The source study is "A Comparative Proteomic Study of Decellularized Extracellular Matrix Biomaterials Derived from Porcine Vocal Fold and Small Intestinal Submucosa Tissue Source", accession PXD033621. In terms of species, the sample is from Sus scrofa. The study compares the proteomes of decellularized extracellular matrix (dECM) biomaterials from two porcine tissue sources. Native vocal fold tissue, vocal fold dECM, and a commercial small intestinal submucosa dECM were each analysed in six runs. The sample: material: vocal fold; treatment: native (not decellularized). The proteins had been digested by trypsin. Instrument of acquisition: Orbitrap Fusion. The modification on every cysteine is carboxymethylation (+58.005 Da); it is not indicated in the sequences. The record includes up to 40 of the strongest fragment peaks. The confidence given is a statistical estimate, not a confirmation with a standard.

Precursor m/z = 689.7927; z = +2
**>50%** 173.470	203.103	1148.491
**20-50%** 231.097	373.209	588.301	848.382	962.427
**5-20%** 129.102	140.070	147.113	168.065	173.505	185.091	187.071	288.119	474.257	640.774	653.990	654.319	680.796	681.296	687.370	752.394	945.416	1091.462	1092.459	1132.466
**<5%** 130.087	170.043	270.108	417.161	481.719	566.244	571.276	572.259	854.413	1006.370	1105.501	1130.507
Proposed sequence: TEGENCVNTPEK [confident, 99%]
Theoretical neutral mass: 1377.5718 Da; Error: -0.7 ppm; Matched intensity: 75%; Bond coverage: 9 of 11; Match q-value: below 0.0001
Interpreted peaks: y1-H2O (129.102) | y1-NH3 (130.087) | y1 (147.113) | internal EG (187.071) | a2 (203.103) | b2 (231.097) | b3-H2O (270.108) | b3 (288.119) | y3 (373.209) | b4 (417.161) | y4 (474.257) | y8(2+) (481.719) | y5-NH3 (571.276) | y5 (588.301) | precursor-H2O(2+) (680.796) | precursor-H2O(2+) isotope (681.296) | y6 (687.370) | y7 (848.382) | y8 (962.427) | b9 (1006.370) | y9 (1091.462) | y9 isotope (1092.459) | y10 (1148.491)